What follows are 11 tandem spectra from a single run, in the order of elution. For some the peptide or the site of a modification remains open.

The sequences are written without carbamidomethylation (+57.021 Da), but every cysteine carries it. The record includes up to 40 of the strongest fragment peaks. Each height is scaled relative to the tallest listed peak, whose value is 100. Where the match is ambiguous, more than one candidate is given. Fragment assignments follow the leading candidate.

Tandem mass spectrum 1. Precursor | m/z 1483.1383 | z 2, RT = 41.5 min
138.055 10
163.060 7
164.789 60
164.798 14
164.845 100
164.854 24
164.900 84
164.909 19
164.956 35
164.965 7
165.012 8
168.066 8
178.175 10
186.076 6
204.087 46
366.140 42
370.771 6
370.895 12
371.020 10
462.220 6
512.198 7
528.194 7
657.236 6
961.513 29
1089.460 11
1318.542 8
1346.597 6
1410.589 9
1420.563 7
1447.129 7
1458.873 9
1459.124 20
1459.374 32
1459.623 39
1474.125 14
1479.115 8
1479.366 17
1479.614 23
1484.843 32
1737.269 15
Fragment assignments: 462.220 y4, 1420.563 y13, 1318.542 y24^2+, 1089.460 b10, 1346.597 b12, 1474.125 prec-H2O^2+
ID: VTEGVTEEEDKEAQGQEGEEAEEGEEK
P(correct): 0.60

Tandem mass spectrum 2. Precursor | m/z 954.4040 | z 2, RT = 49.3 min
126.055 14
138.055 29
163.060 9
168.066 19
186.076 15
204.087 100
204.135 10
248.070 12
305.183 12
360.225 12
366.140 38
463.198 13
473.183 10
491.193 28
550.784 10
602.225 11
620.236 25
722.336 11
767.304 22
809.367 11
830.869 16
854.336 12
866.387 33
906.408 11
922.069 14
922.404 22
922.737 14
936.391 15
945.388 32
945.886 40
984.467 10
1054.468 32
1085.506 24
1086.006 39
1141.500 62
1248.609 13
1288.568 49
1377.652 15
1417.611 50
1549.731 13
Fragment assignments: 204.135 y2, 305.183 y3, 722.336 y7, 809.367 y8, 866.387 y9, 1054.468 y11, 1141.500 y12, 1288.568 y13, 1417.611 y14, 830.869 y17^2+, 248.070 b2, 491.193 b5, 620.236 b6, 767.304 b7, 854.336 b8, 936.391 y10-NH3, 473.183 b5-H2O, 602.225 b6-H2O, 463.198 a5, 945.388 prec-H2O^2+, 945.886 prec-NH3^2+
ID: SCSGVEFSTSGSSNTDTGK
P(correct): 0.99
PTMs: only the fixed ones
Calculated monoisotopic mass: 1906.7851 Da
Mass error: +4.4 ppm
Bond coverage: 10 of 18
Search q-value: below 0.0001

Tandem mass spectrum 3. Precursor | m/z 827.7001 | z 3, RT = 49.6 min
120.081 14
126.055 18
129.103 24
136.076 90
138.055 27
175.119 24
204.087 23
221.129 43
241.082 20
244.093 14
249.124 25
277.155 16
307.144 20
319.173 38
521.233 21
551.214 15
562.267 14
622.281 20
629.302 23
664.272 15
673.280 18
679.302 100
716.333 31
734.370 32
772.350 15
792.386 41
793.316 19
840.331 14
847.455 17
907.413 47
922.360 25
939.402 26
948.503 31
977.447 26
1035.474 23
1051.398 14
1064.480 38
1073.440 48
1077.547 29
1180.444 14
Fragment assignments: 175.119 y1, 319.173 y3, 521.233 y5, 622.281 y6, 679.302 y7, 792.386 y8, 907.413 y9, 1035.474 y10, 136.076 immonium Y
ID: IGTAGYSSGSSGGGSGYQDLGTSDSGR
P(correct): 0.90
PTMs: none
Calculated monoisotopic mass: 2480.0688 Da
Mass error: +3.9 ppm
Bond coverage: 8 of 26
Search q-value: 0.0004
Organism: Mus musculus
Further peaks fit a co-eluting peptide: QDHPSSMGVYGQESGGFSGPGENR, 3+, precursor 827.36. Ions: 244.093 b2, 629.302 y6, 716.333 y7, 840.331 b8, 939.402 b9, 977.447 y10, 1064.480 y11

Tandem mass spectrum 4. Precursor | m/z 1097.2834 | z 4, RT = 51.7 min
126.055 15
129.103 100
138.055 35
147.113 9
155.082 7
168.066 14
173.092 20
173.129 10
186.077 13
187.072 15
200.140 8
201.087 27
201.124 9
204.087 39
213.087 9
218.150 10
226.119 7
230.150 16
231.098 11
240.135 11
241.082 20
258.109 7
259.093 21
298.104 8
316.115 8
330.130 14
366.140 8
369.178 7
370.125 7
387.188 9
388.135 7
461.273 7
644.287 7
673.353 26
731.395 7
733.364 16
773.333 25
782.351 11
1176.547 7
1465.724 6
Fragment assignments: 147.113 y1, 461.273 y4, 673.353 y6, 201.124 b2, 733.364 b19^3+, 129.103 y1-H2O, 173.129 a2
ID: VTKPDLVHQEAVDKEESYESSGEHESLTMESLKPDEGKK
P(correct): 0.60

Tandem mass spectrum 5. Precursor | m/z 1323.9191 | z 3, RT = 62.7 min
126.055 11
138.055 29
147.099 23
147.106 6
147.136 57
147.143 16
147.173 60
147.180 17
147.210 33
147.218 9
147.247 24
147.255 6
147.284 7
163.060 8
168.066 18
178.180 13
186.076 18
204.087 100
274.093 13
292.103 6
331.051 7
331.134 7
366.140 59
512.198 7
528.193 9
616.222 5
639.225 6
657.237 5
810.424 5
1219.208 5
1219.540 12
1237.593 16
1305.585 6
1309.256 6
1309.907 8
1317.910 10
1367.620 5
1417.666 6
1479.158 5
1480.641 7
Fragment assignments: 810.424 y7, 1367.620 y23^2+, 1219.208 y32^3+, 616.222 b6, 1480.641 b26^2+, 1317.910 prec-H2O^3+, 1219.540 y32^3+ isotope
ID: AQDADDESAYAVQYRPEAEEYTEQAEAEHVEAAQR
P(correct): 0.60

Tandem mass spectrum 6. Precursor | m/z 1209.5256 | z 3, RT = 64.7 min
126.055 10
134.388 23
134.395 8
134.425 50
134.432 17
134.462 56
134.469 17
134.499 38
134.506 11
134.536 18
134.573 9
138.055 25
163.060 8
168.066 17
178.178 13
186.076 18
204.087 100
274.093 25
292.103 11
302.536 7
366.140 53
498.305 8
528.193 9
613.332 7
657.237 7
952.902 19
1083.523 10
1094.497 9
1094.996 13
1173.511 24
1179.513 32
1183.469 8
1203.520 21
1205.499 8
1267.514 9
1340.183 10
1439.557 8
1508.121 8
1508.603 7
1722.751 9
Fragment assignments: 1267.514 y10, 1439.557 y12, 952.902 y17^2+, 498.305 b4, 613.332 b5, 1722.751 b15, 1094.497 b20^2+, 1203.520 prec-H2O^3+, 1094.996 b20^2+ isotope
ID: RLLDDISNGYDDTEDGGHTLGDCSYSYETTEK
P(correct): 0.60

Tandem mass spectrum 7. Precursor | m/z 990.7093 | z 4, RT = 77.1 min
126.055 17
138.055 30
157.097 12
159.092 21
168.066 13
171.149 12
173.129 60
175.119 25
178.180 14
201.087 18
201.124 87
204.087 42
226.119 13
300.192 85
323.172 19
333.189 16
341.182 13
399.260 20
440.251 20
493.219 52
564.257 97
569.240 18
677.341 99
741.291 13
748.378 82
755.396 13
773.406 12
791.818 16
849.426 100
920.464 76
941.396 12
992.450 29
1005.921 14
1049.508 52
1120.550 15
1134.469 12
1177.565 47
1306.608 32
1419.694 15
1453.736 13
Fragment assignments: 175.119 y1, 333.189 y3, 493.219 y4, 564.257 y5, 677.341 y6, 748.378 y7, 849.426 y8, 920.464 y9, 1049.508 y10, 1120.550 y11, 1177.565 y12, 1306.608 y13, 1419.694 y14, 201.124 b2, 300.192 b3, 399.260 b4, 773.406 b8, 755.396 b8-H2O, 173.129 a2, 201.087 internal AE, 226.119 internal PQ, 323.172 internal PPQ, 569.240 internal PPQMD, 159.092 immonium W
ID: TVVVSAESPPQMDESSCPSHQTWLEGAEATALACSAR
P(correct): 0.90
PTMs: only the fixed ones
Calculated monoisotopic mass: 3958.7772 Da
Mass error: +7.8 ppm
Bond coverage: 17 of 36
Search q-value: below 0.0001
Organism: Mus musculus

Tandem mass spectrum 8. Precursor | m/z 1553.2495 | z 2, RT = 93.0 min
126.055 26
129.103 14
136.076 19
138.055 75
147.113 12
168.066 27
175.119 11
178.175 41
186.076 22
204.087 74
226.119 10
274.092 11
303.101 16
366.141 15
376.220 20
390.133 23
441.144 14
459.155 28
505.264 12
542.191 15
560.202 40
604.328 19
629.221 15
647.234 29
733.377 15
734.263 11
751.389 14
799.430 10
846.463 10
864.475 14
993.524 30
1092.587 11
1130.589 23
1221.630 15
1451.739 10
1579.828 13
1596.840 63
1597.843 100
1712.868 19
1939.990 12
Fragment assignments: 147.113 y1, 376.220 y3, 505.264 y4, 604.328 y5, 733.377 y6, 846.463 y7, 993.524 y8, 1130.589 y9, 1596.840 y13, 303.101 b2, 390.133 b3, 129.103 y1-H2O, 1579.828 y13-NH3, 459.155 b4-H2O, 560.202 b5-H2O, 647.234 b6-H2O, 734.263 b7-H2O, 751.389 internal PQLQHF, 1597.843 y13 isotope
ID: (ac)-MESSTSSSGSALGAVDPQLQHFIEVETQK
P(correct): 0.90
PTMs: acetylation on the N-terminus
Calculated monoisotopic mass: 3104.4608 Da
Mass error: +7.6 ppm
Bond coverage: 11 of 28
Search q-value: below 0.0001
Organism: Mus musculus

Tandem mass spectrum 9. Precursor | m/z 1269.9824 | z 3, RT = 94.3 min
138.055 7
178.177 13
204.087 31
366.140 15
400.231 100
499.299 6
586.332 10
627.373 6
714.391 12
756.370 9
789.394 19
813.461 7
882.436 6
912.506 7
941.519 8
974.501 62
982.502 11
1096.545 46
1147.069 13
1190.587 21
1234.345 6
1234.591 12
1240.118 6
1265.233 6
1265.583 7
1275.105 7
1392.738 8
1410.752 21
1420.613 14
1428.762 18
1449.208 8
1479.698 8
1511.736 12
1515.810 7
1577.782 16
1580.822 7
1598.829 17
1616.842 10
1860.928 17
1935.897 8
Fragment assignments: 400.231 y4, 499.299 y5, 586.332 y6, 714.391 y7, 813.461 y8, 941.519 y9, 974.501 y18^2+, 1096.545 y20^2+, 1147.069 y21^2+, 1190.587 y22^2+, 1240.118 y23^2+, 627.373 b6, 912.506 b9, 1428.762 b14, 1616.842 b16, 1860.928 b18, 1410.752 b14-H2O, 1598.829 b16-H2O
ID: EALSIIGDINTTTVSTPM(ox)PPPVDDSWLQVQSVPAGR
P(correct): 0.90
PTMs: oxidation on M18
Calculated monoisotopic mass: 3806.9037 Da
Mass error: +5.7 ppm
Bond coverage: 13 of 35
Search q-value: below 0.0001

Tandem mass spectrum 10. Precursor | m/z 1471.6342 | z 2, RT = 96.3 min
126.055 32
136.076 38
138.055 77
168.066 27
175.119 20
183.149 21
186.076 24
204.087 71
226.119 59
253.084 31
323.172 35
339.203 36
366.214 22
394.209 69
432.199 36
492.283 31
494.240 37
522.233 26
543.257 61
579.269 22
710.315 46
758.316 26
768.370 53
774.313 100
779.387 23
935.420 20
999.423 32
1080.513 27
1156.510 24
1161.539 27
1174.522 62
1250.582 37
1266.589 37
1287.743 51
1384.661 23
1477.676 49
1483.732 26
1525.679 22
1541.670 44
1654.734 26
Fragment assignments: 175.119 y1, 432.199 y3, 579.269 y4, 779.387 y6, 1080.513 y9, 1266.589 y10, 1654.734 y13, 1477.676 y12-NH3
ID: EPVVNDEMCDVCEVWTAESLFPCR
P(correct): 0.90
PTMs: only the fixed ones
Calculated monoisotopic mass: 2941.2391 Da
Mass error: +5.0 ppm
Bond coverage: 7 of 23
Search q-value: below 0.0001

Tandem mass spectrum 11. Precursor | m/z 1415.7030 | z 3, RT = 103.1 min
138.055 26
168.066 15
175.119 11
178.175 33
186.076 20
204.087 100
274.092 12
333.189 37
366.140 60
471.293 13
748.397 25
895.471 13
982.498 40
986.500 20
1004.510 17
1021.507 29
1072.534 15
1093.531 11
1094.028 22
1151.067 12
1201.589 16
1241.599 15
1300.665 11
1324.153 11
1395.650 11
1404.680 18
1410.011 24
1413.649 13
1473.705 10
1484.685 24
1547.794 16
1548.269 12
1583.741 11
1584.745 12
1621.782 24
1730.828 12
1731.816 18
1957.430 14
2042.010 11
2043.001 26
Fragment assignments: 175.119 y1, 333.189 y3, 748.397 y7, 895.471 y8, 982.498 y9, 1241.599 y11, 1484.685 y13, 1583.741 y14, 2042.010 y18, 1021.507 y18^2+, 1151.067 y21^2+, 1201.589 y22^2+, 1004.510 b10, 1300.665 b13, 986.500 b10-H2O, 1410.011 prec-NH3^3+, 1584.745 y14 isotope, 2043.001 y18 isotope
ID: LLCSITGGTTPAQWEDITGTTPLTFVNECVSFTTNVSAR
P(correct): 0.90
PTMs: only the fixed ones
Calculated monoisotopic mass: 4244.0406 Da
Mass error: +11.0 ppm
Bond coverage: 13 of 38
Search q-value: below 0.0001

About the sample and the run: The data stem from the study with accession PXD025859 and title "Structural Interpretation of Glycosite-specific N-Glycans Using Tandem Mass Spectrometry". Proteins reduced (DTT), alkylated (iodoacetamide), trypsin digested twice, desalted on C18/HLB; intact glycopeptides enriched by Oasis MAX and/or ZIC-HILIC in different orders; some treated with exoglycosidases; LC-MS/MS on Orbitrap Fusion Lumos with stepped collision energy. Experimental condition: organism: Mus musculus; material: brain; treatment: untreated; extract: MAX glycopeptide enrichment. For digestion, trypsin was used. For these measurements the instrument was Orbitrap Fusion Lumos and fragmentation was done by HCD.